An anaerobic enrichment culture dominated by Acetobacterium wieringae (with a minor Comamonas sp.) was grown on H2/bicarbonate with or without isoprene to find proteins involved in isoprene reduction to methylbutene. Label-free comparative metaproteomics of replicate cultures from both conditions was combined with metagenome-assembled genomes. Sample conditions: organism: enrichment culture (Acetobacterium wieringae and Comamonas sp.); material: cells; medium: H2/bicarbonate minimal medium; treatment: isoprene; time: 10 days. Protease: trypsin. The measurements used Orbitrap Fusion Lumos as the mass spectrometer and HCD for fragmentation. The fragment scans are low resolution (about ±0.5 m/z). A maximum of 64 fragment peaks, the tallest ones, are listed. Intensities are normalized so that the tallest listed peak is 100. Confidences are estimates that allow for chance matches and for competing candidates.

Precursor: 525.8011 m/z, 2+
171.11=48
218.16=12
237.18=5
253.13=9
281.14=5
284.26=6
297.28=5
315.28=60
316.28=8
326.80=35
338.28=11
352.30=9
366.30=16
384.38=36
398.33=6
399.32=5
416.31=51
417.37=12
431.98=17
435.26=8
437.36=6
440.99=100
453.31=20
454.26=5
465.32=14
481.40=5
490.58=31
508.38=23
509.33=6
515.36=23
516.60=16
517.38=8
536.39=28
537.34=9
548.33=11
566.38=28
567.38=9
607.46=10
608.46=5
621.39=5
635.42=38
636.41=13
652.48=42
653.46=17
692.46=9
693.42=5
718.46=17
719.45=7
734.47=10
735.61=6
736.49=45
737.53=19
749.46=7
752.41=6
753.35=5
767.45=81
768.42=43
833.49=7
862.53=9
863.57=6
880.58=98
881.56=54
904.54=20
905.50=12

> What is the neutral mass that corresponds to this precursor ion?
1049.588 Da, i.e. (m/z − 1.00728) × 2.

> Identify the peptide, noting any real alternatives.
1. AVIDHVTPAK: 99%

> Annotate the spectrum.
- 171.11: b2
- 218.16: y2
- 284.26: b3
- 297.28: y3-H2O
- 315.28: y3
- 326.80: y6^2
- 384.38: y7^2
- 398.33: y4-H2O
- 416.31: y4
- 417.37: y4 isotope
- 431.98: y8-H2O^2
- 440.99: y8^2
- 490.58: y9^2
- 508.38: a5
- 515.36: y5
- 536.39: b5
- 537.34: b5 isotope
- 607.46: a6
- 635.42: b6
- 636.41: b6 isotope
- 652.48: y6
- 653.46: y6 isotope
- 718.46: b7-H2O
- 736.49: b7
- 737.53: b7 isotope
- 749.46: y7-H2O
- 767.45: y7
- 768.42: y7 isotope
- 833.49: b8
- 862.53: y8-H2O
- 880.58: y8
- 881.56: y8 isotope
- 904.54: b9
- 905.50: b9 isotope

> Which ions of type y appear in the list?
y2, y3, y4, y5, y6, y7, y8 and y9.

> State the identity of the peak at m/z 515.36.
The peak at m/z 515.36 is assigned to y5, which represents the last 5 residues (VTPAK), charge 1+.

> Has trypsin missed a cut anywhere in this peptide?
The peptide contains none.